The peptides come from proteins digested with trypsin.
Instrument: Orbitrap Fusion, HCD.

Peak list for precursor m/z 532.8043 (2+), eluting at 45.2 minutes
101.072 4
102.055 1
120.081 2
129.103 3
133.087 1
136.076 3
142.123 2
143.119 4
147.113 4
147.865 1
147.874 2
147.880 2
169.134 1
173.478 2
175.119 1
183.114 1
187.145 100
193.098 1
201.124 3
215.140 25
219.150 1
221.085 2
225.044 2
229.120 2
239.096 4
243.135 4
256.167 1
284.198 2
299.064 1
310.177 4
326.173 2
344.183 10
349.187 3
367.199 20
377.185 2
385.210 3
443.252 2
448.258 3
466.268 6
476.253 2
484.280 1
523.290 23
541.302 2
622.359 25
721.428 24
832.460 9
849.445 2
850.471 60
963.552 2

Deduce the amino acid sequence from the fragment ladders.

The 2+ precursor ion, m/z 532.8043, has neutral mass 1063.594 Da.

Start at 19.018 (water plus a proton) and follow the y series from the C-terminus:
y1 147.113: +128.095 = K
y2 310.177: +163.064 = Y
y3 367.199: +57.022 = G
y4 466.268: +99.069 = V
y5 523.290: +57.022 = G
y6 622.359: +99.069 = V
y7 721.428: +99.069 = V
y8 850.471: +129.043 = E
y9 963.552: +113.081 = L/I
Beyond the last y ion, up to the whole peptide (MH+): 101.05 = T

Start at 1.007 (a proton) and follow the b series from the N-terminus:
b2 215.140: +214.133 = tentatively L/I + T, order unknown
b3 344.183: +129.043 = E
b4 443.252: +99.069 = V

The peptide comes out as TLEVVGVGYK, calculated mass 1063.591 Da. The masses do not tell L from I, so that choice is not read from the ladders.

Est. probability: 0.99
Assigned peaks: 102.055 -> Imm-E, 129.103 -> y1-H2O, 136.076 -> Imm-Y, 147.113 -> y1, 187.145 -> a2, 201.124 -> int. EV-CO, 215.140 -> b2, 229.120 -> int. EV, 243.135 -> int. LE, 256.167 -> int. VVG, 310.177 -> y2, 326.173 -> b3-H2O, 344.183 -> b3, 349.187 -> y3-H2O, 367.199 -> y3, 377.185 -> int. GVGY, 385.210 -> int. EVVG, 443.252 -> b4, 448.258 -> y4-H2O, 466.268 -> y4, 523.290 -> y5, 622.359 -> y6, 721.428 -> y7, 832.460 -> y8-H2O, 850.471 -> y8, 963.552 -> y9